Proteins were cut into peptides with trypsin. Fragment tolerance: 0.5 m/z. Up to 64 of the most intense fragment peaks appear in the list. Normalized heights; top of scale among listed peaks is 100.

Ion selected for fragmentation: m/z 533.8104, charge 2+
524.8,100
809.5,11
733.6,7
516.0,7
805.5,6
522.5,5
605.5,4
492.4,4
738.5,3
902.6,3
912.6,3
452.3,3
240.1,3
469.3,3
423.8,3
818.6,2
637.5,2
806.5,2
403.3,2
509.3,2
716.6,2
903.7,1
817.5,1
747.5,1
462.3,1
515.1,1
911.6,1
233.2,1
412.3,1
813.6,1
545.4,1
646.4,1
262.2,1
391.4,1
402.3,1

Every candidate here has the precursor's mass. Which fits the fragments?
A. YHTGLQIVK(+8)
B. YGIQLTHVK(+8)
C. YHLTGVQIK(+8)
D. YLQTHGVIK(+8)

It is B, YGIQLTHVK(+8).

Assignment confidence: confident
Ions assigned: 452.3 y(8)^2; 492.4 y(4); 524.8 p-H2O^2; 605.5 y(5); 733.6 y(6); 912.6 b(8)